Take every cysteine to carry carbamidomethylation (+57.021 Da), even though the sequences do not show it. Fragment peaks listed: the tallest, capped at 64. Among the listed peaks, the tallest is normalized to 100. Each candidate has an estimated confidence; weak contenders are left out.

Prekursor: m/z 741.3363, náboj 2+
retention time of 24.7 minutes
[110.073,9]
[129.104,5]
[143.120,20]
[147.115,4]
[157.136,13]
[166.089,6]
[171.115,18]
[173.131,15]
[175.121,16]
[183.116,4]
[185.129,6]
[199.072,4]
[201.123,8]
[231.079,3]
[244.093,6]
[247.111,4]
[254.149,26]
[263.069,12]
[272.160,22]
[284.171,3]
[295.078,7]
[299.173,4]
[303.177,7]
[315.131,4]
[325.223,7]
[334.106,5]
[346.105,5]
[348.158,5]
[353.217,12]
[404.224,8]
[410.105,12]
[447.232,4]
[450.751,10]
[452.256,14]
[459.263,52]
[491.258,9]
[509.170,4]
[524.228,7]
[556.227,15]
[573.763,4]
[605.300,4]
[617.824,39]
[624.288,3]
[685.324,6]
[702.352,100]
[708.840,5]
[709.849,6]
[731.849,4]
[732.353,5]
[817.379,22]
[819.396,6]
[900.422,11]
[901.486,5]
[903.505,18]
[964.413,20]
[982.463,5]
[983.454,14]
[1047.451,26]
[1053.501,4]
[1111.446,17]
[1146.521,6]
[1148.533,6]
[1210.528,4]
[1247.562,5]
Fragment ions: 175.121 y1 +R; 303.177 y2 +Q; 404.224 y3 +T; 491.258 y4 +S; 605.300 y5 +N; 702.352 y6 +P; 817.379 y7 +D; 964.413 y8 +M(+15.99); 1111.446 y9 +M(+15.99); 556.227 y9++; 1210.528 y10 +V; 171.115 b2 +AV; 272.160 b3 +T; 685.324 y6-NH3; 900.422 y8-CH4SO; 1047.451 y9-CH4SO; 524.228 y9-CH4SO++; 1146.521 y10-CH4SO; 1247.562 y11-CH4SO; 254.149 b3-H2O; 353.217 b4-H2O; 143.120 a2; 201.123 internal VT; 247.111 internal VM(+15.99); 263.069 internal M(+15.99)D; 295.078 internal M(+15.99)M(+15.99); 348.158 internal TVM(+15.99); 410.105 internal M(+15.99)M(+15.99)D; 509.170 internal VM(+15.99)M(+15.99)D
Proposed peptides: {"AVTVM(+15.99)M(+15.99)DPNSTQR": 0.90}
Modified residues: oxidation on M5 and oxidation on M6
Calculated mass: 1480.6650 Da
Explained intensity: 59%
Bonds covered: 11 of 12
Species: Homo sapiens
Observed mass: 1480.658 Da

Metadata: Sample species: Homo sapiens. Enzyme used for proteolysis: trypsin. MS2 spectra: HCD, acquired on Q Exactive Plus.